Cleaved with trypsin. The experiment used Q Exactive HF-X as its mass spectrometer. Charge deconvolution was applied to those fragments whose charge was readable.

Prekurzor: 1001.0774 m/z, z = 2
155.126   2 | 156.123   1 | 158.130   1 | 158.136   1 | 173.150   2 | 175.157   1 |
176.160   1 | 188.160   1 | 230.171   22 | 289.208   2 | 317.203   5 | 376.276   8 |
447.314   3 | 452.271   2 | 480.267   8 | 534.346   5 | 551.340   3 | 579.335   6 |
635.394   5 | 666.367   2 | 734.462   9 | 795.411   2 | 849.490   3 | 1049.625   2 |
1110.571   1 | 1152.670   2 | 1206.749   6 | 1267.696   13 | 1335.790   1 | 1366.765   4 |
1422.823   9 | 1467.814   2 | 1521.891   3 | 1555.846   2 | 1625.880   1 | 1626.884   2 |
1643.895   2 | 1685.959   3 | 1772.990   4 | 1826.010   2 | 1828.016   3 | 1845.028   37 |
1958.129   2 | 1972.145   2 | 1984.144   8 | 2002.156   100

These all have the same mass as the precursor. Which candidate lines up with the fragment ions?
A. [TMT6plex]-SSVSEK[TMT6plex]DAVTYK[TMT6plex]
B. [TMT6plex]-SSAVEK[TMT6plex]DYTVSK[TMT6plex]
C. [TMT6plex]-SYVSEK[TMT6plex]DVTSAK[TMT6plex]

Best fit: C

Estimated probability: 99%
Peak assignments:
- 230.171: cleaved tag
- 1267.696: b7
- 1422.823: y9
- 734.462: y5
- 376.276: y1
- 480.267: b2
- 579.335: b3
- 1206.749: y7
- 534.346: y3
- 635.394: y4
- 317.203: b1
- 1366.765: b8
- 447.314: y2
- 849.490: y6
- 1521.891: y10
- 551.340: a3
- 795.411: b5
- 1152.670: b6
- 1467.814: b9
- 452.271: a2
- 666.367: b4
- 1626.884: b11 iso1
- 289.208: a1
- 1625.880: b11
- 1335.790: y8